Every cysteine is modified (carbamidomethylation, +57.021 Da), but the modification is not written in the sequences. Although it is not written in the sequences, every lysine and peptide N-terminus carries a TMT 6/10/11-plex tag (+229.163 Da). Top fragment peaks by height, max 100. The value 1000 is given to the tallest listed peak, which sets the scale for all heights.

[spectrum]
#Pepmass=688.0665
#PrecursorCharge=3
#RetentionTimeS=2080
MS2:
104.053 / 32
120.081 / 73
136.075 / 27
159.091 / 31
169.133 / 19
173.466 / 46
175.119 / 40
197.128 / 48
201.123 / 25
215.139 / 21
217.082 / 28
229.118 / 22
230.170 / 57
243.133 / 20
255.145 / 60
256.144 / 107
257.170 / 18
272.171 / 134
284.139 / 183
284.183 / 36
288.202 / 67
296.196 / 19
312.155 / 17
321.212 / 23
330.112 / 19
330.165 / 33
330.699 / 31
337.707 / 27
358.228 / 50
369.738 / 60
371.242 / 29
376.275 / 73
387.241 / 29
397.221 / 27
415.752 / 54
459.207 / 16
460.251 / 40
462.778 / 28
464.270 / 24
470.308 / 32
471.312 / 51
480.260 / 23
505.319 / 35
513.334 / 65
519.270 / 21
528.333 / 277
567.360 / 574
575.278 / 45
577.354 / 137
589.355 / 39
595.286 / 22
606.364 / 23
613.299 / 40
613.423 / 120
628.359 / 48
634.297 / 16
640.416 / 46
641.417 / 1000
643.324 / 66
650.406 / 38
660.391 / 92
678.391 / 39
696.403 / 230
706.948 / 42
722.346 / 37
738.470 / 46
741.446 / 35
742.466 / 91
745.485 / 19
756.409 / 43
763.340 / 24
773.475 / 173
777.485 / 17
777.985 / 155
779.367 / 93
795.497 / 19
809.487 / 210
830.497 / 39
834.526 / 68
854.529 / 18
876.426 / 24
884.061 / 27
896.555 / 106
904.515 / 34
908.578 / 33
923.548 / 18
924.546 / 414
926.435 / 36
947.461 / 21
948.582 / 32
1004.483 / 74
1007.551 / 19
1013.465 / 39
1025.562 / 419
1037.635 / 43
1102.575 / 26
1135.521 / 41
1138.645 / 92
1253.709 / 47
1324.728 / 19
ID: QLGLPWITDIEPVVPR [near certain]
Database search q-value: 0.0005; Protein's organism: Chaetomium thermophilum; Order not fixed by the main ion series: T8-D9
Interpreted peaks: y1 175.12, y2 272.17, y3 371.24, y4 470.31, y5 567.36, y5^2 284.18, y6 696.40, y7 809.49, y9 1025.56, y10 1138.65, y11 1324.73, b1 358.23, b2 471.31, b3 528.33, b4 641.42, b5 738.47, b6 924.55, b7 1037.64, b9 1253.71, y2-NH3 255.15, y6-H2O 678.39, y9-H2O 1007.55, a4 613.42, a6 896.56, int. PV-CO 169.13, int. PV 197.13, int. DI-CO 201.12, int. IT 215.14, int. TD 217.08, int. DI 229.12, int. IE 243.13, int. PW-CO 256.14, int. PW 284.14, int. PVV 296.20, int. ITD-H2O 312.16, int. ITD 330.17, int. LPW 397.22, int. TDIE 459.21, int. PWITD 613.30, imm(W) 159.09, whole tag 230.17

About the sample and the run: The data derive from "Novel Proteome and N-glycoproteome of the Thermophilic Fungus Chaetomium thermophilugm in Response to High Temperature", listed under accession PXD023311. The sample was sourced from Thermochaetoides thermophila. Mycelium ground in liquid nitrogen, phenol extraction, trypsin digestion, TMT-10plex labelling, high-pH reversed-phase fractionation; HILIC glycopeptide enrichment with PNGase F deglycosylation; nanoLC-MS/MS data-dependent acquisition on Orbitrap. Conditions of this sample: strain: CGMCC 3.17990; material: mycelium; medium: CCM medium; time: 3 days growth; temperature: 30, 50 and 55 °C mixed in one TMT set; fraction: 16. The digest was prepared with trypsin. Spectra were acquired by HCD fragmentation; the instrument was Q Exactive Plus.